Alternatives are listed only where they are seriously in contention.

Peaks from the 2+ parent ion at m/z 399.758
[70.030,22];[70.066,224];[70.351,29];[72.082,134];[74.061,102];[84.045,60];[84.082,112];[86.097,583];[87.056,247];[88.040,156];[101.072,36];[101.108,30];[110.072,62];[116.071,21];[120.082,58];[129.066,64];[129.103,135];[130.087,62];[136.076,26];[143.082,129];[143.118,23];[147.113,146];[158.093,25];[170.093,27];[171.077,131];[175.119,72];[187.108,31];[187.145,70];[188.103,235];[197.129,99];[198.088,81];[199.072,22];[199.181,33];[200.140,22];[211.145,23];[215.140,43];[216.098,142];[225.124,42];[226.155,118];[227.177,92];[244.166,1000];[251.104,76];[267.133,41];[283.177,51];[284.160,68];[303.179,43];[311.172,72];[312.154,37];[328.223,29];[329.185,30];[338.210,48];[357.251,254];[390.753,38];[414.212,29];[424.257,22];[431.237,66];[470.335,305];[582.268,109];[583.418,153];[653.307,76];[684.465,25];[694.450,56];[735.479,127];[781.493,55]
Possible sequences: {"NTIILPK": "98%"}
Modified residues: none
Formula: C37H67N9O10
Calculated mass: 797.5011 Da
Matched intensity: 69%
Cleavages seen: 6 of 6
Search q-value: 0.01
Observed mass: 797.501 Da
Stretches of unproven order: none
What each peak is:
- 70.07: imm P
- 74.06: imm T
- 84.08: imm K-NH3
- 86.10: imm L/I
- 87.06: a1+
- 101.11: imm K
- 129.10: y1-H2O+
- 130.09: y1-NH3+
- 147.11: y1+
- 187.15: int. TI-CO
- 188.10: a2+
- 197.13: int. TI-H2O
- 198.09: b2-H2O+
- 199.07: b2-NH3+
- 199.18: int. II-CO
- 211.15: int. LP
- 215.14: int. TI
- 216.10: b2+
- 226.16: y2-H2O+
- 227.18: int. II
- 244.17: y2+
- 311.17: b3-H2O+
- 312.15: b3-NH3+
- 328.22: int. TII
- 329.19: b3+
- 357.25: y3+
- 390.75: parent-H2O++
- 424.26: b4-H2O+
- 470.34: y4+
- 583.42: y5+
- 684.47: y6+

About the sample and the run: Biological source: Enterobacter cloacae. Conditions of this sample: strain: ATCC 23355; material: cell lysate; extract: streptavidin enrichment of click-labelled proteins. Proteins were cut into peptides with trypsin. These spectra were measured on Q Exactive Plus. Fragment peaks have been charge-reduced to 1+ wherever their charge could be determined.